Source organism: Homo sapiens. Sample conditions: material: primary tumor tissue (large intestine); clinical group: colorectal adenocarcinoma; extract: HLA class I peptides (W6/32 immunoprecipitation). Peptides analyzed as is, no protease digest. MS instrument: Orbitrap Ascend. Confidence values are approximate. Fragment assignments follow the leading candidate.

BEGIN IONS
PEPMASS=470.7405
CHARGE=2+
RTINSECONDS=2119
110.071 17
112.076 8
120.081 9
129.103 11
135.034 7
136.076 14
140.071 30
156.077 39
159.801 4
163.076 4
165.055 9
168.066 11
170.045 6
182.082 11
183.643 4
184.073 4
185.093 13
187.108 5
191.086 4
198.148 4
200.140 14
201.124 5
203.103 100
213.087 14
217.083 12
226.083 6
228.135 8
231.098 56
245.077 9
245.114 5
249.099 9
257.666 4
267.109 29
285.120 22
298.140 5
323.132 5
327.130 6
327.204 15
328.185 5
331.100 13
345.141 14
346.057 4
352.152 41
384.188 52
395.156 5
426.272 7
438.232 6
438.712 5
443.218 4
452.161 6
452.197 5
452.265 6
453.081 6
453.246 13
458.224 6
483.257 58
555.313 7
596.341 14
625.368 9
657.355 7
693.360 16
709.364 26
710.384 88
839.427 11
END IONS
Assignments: y1 at 156.08 | y2 at 285.12 | y3 at 384.19 | y4 at 483.26 | y5 at 596.34 | y6 at 710.38 | y7 at 839.43 | b2 at 231.10 | b3 at 345.14 | b4 at 458.22 | y2-H2O at 267.11 | y6-NH3 at 693.36 | b2-H2O at 213.09 | b3-H2O at 327.13 | a2 at 203.10 | int NL-CO at 200.14 | int NL at 228.14 | int NLV at 327.20 | int VVE at 328.19 | int NLVV at 426.27 | H immonium at 110.07
Best hit: TENLVVEH, 0.99
PTMs: none
Precursor mass error: +0.3 ppm
Share of listed intensity explained: 61%
Taxon: Homo sapiens
Precursor neutral mass: 939.466 Da